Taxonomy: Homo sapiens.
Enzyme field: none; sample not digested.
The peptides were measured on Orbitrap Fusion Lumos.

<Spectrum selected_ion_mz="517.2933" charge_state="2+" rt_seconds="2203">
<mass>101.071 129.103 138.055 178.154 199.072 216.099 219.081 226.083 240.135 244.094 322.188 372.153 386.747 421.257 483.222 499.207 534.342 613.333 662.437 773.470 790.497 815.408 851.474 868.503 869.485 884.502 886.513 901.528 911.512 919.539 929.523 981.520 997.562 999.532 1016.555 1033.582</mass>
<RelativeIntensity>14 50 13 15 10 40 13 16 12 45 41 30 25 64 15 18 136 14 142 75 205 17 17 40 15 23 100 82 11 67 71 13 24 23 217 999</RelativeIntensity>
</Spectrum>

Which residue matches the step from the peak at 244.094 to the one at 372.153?
Spacing 128.059 -> glutamine (Q), residue mass 128.059.

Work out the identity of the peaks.
imm(Q) 101.07
a2 216.10
b2-H2O 226.08
b2 244.09
y2 322.19
b3 372.15
y3 421.26
b4-NH3 483.22
y4 534.34
b5 613.33
y5 662.44
y6-NH3 773.47
y6 790.50
b7-NH3 851.47
b7 868.50
y7-H2O 901.53
y7 919.54
prec 1033.58

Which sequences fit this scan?
NEQKIVRF [very high, 99%]

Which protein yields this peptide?
Zinc finger protein 699 (ZNF699, Q32M78), residues 119 to 126.

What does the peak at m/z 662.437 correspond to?
mz=662.437; ion=y5; description=the last 5 residues (KIVRF), charge 1+